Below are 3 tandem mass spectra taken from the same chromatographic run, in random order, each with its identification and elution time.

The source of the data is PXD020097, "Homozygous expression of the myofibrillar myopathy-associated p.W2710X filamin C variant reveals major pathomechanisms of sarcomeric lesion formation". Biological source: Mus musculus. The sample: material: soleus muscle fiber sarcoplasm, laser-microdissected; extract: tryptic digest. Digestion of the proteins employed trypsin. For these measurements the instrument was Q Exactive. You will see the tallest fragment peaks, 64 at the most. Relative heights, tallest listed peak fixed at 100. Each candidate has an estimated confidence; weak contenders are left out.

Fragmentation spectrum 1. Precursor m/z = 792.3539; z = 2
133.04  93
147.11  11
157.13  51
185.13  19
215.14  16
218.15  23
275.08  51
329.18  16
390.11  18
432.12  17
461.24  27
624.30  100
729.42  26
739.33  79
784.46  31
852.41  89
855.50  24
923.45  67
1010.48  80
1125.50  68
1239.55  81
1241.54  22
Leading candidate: ALC(+57.02)NDSALDYNEAK
ID confidence: 99%
Fragment matches: 147.11 = y1 +K; 218.15 = y2 +A; 461.24 = y4 +NE; 624.30 = y5 +Y; 739.33 = y6 +D; 852.41 = y7 +L; 923.45 = y8 +A; 1010.48 = y9 +S; 1125.50 = y10 +D; 1239.55 = y11 +N; 185.13 = b2 +AL; 329.18 = y3-H2O; 157.13 = a2; 275.08 = internal-C(+57.02)N; 390.11 = internal-C(+57.02)ND; 133.04 = immonium C(cam)
RT: 42.2 min

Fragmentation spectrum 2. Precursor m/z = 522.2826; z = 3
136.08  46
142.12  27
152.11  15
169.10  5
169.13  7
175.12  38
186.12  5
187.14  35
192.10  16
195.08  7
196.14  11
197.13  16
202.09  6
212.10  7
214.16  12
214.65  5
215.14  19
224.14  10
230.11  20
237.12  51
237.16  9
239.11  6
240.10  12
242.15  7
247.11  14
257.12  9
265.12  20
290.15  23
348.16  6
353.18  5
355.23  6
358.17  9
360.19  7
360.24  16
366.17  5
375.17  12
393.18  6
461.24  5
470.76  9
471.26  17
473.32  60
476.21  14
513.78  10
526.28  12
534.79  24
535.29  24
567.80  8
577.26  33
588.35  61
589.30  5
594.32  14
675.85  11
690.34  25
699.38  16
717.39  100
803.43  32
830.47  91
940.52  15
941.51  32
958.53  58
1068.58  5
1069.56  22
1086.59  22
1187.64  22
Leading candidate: LTYTQQLEDLK(+57.02)R
ID confidence: 90%
Fragment matches: 175.12 = y1 +R; 360.24 = y2 +K(+57.02); 473.32 = y3 +L; 237.16 = y3^2+; 588.35 = y4 +D; 717.39 = y5 +E; 830.47 = y6 +L; 958.53 = y7 +Q; 1086.59 = y8 +Q; 1187.64 = y9 +T; 594.32 = y9^2+; 675.85 = y10^2+ +Y; 215.14 = b2 +LT; 699.38 = y5-H2O; 940.52 = y7-H2O; 941.51 = y7-NH3; 470.76 = y7-H2O^2+; 471.26 = y7-NH3^2+; 1068.58 = y8-H2O; 1069.56 = y8-NH3; 534.79 = y8-H2O^2+; 535.29 = y8-NH3^2+; 197.13 = b2-H2O; 360.19 = b3-H2O; 461.24 = b4-H2O; 589.30 = b5-H2O; 187.14 = a2; 212.10 = internal-TQ-H2O; 214.16 = internal-QL-CO; 230.11 = internal-TQ; 237.12 = internal-TY-CO; 242.15 = internal-QL; 247.11 = internal-TY-H2O; 257.12 = internal-QQ; 265.12 = internal-TY; 348.16 = internal-TYT-H2O; 358.17 = internal-TQQ; 366.17 = internal-TYT; 375.17 = internal-YTQ-H2O; 393.18 = internal-YTQ; 136.08 = immonium Y
RT: 46.3 min

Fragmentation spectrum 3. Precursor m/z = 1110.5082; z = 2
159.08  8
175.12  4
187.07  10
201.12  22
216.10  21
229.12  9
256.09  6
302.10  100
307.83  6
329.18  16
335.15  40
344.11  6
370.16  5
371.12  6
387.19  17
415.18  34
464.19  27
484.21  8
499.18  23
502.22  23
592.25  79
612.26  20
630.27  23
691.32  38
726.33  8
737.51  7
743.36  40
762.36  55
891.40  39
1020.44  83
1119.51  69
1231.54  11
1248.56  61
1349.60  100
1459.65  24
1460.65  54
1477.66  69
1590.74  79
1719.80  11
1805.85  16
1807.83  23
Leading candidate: DADLSQLQTEVEEAVQEC(+57.02)R
ID confidence: 99%
Fragment matches: 175.12 = y1 +R; 335.15 = y2 +C(+57.02); 464.19 = y3 +E; 592.25 = y4 +Q; 691.32 = y5 +V; 762.36 = y6 +A; 891.40 = y7 +E; 1020.44 = y8 +E; 1119.51 = y9 +V; 1248.56 = y10 +E; 1349.60 = y11 +T; 1477.66 = y12 +Q; 1590.74 = y13 +L; 1805.85 = y15 +SQ; 187.07 = b2 +DA; 302.10 = b3 +D; 415.18 = b4 +L; 502.22 = b5 +S; 630.27 = b6 +Q; 743.36 = b7 +L; 1459.65 = y12-H2O; 1460.65 = y12-NH3; 484.21 = b5-H2O; 612.26 = b6-H2O; 726.33 = b7-NH3; 159.08 = a2; 387.19 = a4; 201.12 = internal-LS; 216.10 = internal-SQ; 229.12 = internal-DL; 329.18 = internal-LSQ
RT: 92.8 min